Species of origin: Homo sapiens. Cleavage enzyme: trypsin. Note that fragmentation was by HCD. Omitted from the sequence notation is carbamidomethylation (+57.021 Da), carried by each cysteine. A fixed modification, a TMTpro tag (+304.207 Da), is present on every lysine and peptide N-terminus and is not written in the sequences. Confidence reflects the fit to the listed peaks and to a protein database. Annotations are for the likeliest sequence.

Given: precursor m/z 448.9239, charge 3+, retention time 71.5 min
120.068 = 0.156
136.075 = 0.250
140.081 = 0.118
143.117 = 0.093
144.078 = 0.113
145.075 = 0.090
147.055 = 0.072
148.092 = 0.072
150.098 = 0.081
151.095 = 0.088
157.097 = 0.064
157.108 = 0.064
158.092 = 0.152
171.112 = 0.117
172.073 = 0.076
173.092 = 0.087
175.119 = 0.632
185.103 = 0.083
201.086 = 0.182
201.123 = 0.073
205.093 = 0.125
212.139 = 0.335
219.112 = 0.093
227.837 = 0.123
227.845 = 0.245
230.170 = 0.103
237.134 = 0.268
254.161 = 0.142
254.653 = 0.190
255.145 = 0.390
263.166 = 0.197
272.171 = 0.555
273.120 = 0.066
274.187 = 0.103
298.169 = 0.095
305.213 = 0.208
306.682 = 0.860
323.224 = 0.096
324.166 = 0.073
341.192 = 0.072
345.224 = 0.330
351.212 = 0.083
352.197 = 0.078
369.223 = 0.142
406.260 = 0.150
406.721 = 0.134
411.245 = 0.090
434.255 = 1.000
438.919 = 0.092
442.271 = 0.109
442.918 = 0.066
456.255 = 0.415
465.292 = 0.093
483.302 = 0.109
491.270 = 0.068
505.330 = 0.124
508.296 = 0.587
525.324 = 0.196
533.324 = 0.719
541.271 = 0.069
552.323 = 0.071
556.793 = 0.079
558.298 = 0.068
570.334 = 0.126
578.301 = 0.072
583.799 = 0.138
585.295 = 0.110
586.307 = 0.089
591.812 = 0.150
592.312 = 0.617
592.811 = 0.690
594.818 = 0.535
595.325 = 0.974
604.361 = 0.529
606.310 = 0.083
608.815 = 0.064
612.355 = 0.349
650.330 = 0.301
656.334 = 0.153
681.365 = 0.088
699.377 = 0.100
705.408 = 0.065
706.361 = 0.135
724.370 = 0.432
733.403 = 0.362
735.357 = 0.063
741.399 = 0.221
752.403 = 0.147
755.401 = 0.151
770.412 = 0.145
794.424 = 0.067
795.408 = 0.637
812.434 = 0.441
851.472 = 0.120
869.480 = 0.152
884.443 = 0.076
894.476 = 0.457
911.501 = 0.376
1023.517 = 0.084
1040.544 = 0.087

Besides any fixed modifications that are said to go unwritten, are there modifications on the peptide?
None to report.

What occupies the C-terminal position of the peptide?
Arginine, i.e. R.

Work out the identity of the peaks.
mz,ion
175.119,y1 +R
272.171,y2 +P
525.324,y4 +PR
263.166,y4^2
612.355,y5 +S
306.682,y5^2
741.399,y6 +E
812.434,y7 +A
406.721,y7^2
911.501,y8 +V
456.255,y8^2
434.255,b1 +E
533.324,b2 +V
604.361,b3 +A
733.403,b4 +E
157.108,y1-H2O
158.092,y1-NH3
254.161,y2-H2O
255.145,y2-NH3
411.245,y3-NH3
508.296,y4-NH3
254.653,y4-NH3^2
595.325,y5-NH3
298.169,y5-NH3^2
724.370,y6-NH3
794.424,y7-H2O
795.408,y7-NH3
894.476,y8-NH3
406.260,a1
505.330,a2
705.408,a4
442.918,p-H2O^3
143.117,int VA-CO
171.112,int VA
173.092,int AE-CO
201.086,int AE
341.192,int SPR
351.212,int PRP
305.213,intact tag

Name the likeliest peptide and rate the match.
EVAESPRPR (0.99)

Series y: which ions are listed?
y1, y2, y4, y5, y6, y7 and y8.

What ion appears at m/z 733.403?
The ion b4 gives the peak at m/z 733.403; it corresponds to the first 4 residues (EVAE), charge 1+.